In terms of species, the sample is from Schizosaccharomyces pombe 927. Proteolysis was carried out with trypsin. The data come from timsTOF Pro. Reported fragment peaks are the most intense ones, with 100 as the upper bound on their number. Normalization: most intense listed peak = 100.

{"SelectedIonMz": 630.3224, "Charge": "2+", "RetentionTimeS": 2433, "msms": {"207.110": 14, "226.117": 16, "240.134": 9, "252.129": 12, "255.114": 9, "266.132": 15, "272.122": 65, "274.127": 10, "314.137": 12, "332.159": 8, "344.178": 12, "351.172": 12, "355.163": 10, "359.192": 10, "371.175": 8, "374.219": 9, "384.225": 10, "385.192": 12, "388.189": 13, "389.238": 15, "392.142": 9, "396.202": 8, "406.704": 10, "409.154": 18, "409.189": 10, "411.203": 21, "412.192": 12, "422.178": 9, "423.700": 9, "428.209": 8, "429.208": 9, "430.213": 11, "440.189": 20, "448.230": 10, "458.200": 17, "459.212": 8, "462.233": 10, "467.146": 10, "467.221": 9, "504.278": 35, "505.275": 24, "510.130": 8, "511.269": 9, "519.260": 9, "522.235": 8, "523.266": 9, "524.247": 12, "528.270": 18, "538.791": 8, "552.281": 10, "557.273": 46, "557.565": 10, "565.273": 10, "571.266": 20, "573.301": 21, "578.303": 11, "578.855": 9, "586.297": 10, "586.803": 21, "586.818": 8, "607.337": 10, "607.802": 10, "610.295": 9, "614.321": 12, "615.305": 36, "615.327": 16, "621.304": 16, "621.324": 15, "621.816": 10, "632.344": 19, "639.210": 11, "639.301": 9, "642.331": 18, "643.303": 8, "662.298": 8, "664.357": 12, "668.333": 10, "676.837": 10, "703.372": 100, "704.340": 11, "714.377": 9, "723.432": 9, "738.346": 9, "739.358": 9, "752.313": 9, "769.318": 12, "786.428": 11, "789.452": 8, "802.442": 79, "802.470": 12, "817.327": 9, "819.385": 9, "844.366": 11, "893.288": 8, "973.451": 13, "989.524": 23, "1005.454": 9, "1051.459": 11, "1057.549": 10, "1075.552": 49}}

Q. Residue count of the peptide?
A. Length: 11 residues.

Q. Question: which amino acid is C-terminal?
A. K, lysine.

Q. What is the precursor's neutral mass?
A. 1258.630 Da, found by subtracting 1.00728 from the m/z and multiplying the difference by 2.

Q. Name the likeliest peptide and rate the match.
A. SPSWVAQTQQK - almost certain

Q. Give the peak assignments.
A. [(272.122, "b3"), (429.208, "int(AQTQ)"), (440.189, "b4-H2O"), (458.200, "b4"), (504.278, "y4"), (557.273, "b5"), (578.303, "y10-NH3^2"), (586.803, "y10^2"), (610.295, "b6-H2O"), (614.321, "y5-H2O"), (615.305, "y5-NH3"), (621.324, "p-H2O^2"), (621.816, "p-NH3^2"), (632.344, "y5"), (703.372, "y6"), (738.346, "b7-H2O"), (802.442, "y7"), (1057.549, "y9-H2O"), (1075.552, "y9")]